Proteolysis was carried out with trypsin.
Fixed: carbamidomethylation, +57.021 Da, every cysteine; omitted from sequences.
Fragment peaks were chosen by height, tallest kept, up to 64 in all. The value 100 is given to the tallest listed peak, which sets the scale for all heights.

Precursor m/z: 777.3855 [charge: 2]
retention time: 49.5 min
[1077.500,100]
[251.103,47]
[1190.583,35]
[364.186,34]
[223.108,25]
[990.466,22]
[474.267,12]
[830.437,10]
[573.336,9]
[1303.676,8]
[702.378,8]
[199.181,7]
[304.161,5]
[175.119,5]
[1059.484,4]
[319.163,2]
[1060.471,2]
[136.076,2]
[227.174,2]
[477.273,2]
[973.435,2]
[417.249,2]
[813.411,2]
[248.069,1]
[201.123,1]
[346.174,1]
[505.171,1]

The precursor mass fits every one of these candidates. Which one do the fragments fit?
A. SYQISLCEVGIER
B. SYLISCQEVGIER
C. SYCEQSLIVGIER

B: SYLISCQEVGIER. Matched b and y ions: 8 for A, 14 for B and 7 for C.

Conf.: high
Ions assigned: imm(Y) 136.076, y1 175.119, internal LI-CO 199.181, internal IS 201.123, a2 223.108, internal LI 227.174, internal SC 248.069, b2 251.103, y2 304.161, b3-H2O 346.174, b3 364.186, y3 417.249, y4 474.267, b4 477.273, internal SCQE 505.171, y5 573.336, y6 702.378, y7-NH3 813.411, y7 830.437, y8-NH3 973.435, y8 990.466, y9-H2O 1059.484, y9-NH3 1060.471, y9 1077.500, y10 1190.583, y11 1303.676